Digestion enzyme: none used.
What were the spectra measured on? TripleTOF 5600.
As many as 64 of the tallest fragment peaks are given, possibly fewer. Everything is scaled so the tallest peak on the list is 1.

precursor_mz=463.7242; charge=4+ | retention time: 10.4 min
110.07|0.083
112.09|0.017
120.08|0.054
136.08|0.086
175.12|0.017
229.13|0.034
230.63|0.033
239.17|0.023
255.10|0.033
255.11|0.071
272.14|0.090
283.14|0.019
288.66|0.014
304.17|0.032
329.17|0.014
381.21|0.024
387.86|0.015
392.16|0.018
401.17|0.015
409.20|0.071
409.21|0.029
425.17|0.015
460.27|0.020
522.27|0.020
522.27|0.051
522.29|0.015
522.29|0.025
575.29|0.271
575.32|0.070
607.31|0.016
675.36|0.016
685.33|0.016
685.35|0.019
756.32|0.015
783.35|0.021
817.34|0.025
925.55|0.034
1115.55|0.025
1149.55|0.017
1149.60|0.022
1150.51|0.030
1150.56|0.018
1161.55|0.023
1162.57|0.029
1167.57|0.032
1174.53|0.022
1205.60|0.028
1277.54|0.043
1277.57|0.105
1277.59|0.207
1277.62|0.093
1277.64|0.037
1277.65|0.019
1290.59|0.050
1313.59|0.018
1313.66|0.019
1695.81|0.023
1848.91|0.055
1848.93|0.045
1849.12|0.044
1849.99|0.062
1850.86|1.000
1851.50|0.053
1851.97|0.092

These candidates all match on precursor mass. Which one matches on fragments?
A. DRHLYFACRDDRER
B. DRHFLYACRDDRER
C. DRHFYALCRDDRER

Choice A (DRHLYFACRDDRER).

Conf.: 99%
Labelled peaks:
H immonium	110.07
R-NH3 immonium	112.09
F immonium	120.08
Y immonium	136.08
y1	175.12
y3^2+	230.63
b2-NH3	255.11
b2	272.14
y2	304.17
a3	381.21
b3-NH3	392.16
internal-DRE	401.17
b3	409.20
y3	460.27
b4	522.27
y4	575.29
b5	685.35
y9-H2O	1149.55
y9-NH3	1150.51
y9-H2O isotope	1150.56
b9	1162.57
y9	1167.57
b10	1277.59
y10-NH3	1313.59